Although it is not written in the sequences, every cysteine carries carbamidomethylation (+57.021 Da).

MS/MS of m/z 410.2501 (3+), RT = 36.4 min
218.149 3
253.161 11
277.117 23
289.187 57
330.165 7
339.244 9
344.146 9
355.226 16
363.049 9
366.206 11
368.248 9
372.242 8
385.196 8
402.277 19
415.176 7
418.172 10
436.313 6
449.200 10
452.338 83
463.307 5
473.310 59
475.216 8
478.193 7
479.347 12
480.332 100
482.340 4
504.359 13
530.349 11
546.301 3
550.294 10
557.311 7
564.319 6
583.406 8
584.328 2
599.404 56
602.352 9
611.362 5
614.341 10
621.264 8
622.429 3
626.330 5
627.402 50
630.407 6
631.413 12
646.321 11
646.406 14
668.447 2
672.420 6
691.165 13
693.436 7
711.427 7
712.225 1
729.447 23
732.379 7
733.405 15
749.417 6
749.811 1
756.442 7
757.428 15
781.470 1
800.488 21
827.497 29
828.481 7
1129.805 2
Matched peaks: y2 (218.149) | y3 (289.187) | y4 (402.277) | y5 (473.310) | y6 (602.352) | y7 (749.417) | b4 (480.332) | b5 (627.402) | b6 (756.442) | y7-17 (732.379) | y7-18(2+) (366.206) | b2-17 (253.161) | b4-17 (463.307) | a3 (339.244) | a4 (452.338) | a5 (599.404)
Leading candidate: LRPIFEAIAAK (99%)
PTMs: none | Elemental formula: C58H97N15O14 | Monoisotopic mass: 1227.7339 Da | Share of listed intensity explained: 53% | Residues whose order the peaks leave open: L1-I4, A10-K11

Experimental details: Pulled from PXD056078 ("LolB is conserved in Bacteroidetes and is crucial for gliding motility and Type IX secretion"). The sample is from Flavobacterium johnsoniae. Outer membrane fractions of Flavobacterium johnsoniae wild type and lolA1 or lolB1 deletion strains grown in rich CYE medium were compared by label-free proteomics. The aim was to see which outer membrane proteins and lipoproteins, especially gliding and Type IX secretion components, depend on LolA1 and LolB1. Cleaved with trypsin. Instrument used: timsTOF Pro.